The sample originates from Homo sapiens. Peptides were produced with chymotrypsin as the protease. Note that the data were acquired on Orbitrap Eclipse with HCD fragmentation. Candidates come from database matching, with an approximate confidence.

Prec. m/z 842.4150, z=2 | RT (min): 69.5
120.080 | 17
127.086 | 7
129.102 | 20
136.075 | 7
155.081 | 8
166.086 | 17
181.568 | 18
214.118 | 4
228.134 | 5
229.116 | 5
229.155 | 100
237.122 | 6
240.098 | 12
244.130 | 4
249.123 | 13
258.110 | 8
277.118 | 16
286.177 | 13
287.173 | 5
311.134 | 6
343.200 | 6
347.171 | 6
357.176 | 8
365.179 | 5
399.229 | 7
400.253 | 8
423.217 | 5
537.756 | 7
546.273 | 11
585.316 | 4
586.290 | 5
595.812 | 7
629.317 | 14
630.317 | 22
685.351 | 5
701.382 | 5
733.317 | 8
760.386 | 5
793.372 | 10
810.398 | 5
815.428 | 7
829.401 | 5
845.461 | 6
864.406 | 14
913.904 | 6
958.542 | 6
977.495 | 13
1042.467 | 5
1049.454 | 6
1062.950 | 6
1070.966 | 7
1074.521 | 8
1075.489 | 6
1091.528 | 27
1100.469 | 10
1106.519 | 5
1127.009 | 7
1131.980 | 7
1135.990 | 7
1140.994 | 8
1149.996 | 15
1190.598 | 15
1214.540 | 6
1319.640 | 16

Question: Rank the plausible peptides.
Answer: FETSAKEAINVEQAF [0.99]

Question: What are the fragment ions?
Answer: 120.08 F immonium; 166.09 y1; 237.12 y2; 249.12 a2; 277.12 b2; 287.17 SAK internal; 347.17 y3-H2O; 357.18 VEQ internal; 365.18 y3; 537.76 b10-NH3++; 546.27 b10++; 595.81 b11++; 793.37 b7; 864.41 b8; 977.50 b9; 1074.52 b10-NH3; 1091.53 b10; 1190.60 b11; 1319.64 b12

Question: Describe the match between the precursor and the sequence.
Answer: The calculated m/z is 842.4149, so the error is +0.2 ppm.

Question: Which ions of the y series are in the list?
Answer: y1, y2 and y3.